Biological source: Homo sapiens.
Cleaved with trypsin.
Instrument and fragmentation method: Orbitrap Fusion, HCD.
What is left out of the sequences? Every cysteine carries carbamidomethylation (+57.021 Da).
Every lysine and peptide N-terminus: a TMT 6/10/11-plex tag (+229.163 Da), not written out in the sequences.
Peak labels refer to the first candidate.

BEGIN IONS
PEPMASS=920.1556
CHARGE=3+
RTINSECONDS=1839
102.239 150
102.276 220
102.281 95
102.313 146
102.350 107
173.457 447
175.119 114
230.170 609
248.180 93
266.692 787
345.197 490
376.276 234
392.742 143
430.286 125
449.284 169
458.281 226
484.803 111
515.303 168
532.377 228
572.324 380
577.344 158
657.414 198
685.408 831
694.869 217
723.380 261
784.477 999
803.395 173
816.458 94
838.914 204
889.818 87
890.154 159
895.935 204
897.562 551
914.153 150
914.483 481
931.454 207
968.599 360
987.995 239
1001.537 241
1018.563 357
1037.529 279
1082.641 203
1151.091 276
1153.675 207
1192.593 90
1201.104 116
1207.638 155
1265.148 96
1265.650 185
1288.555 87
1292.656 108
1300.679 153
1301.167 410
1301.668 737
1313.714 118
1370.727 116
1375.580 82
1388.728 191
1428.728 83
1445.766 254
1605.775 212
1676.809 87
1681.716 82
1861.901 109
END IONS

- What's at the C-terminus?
  K (lysine).

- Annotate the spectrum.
  784.477 is b6, 685.408 is b5, 266.692 is y2(2+), 230.170 is whole tag, 897.562 is b7, 345.197 is b1, 914.483 is precursor-17(3+), 572.324 is b4, 968.599 is b8, 1018.563 is y6, 1037.529 is y16(2+), 1151.091 is y19(2+), 723.380 is y10(2+), 1001.537 is y6-17, 987.995 is y15(2+), 376.276 is y1, 532.377 is y2, 458.281 is b2, 694.869 is y9(2+), 1605.775 is y11, 1153.675 is b10, 931.454 is y14(2+), 895.935 is y13(2+), 838.914 is y12(2+), 1082.641 is b9, 657.414 is a5, 1388.728 is y9, 803.395 is y11(2+), 515.303 is b3, 1207.638 is y20(2+), 914.153 is precursor-18(3+), 430.286 is a2, 1313.714 is b11, 1370.727 is b12, 1861.901 is y14, 816.458 is y4-17, 1676.809 is y12, 1428.728 is y10-17

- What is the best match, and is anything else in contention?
  DLGGIVLANACGPCIGQWDRK
Conf.: 0.99

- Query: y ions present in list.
  y1, y2, y6, y9, y10, y11, y12, y13, y14, y15, y16, y19 and y20.

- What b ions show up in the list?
  b1, b2, b3, b4, b5, b6, b7, b8, b9, b10, b11 and b12.

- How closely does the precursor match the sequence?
  Computed m/z 920.1559, giving -0.4 ppm error.

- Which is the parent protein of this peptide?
  Aconitate hydratase, mitochondrial (ACO2, Q99798), residues 438 to 458.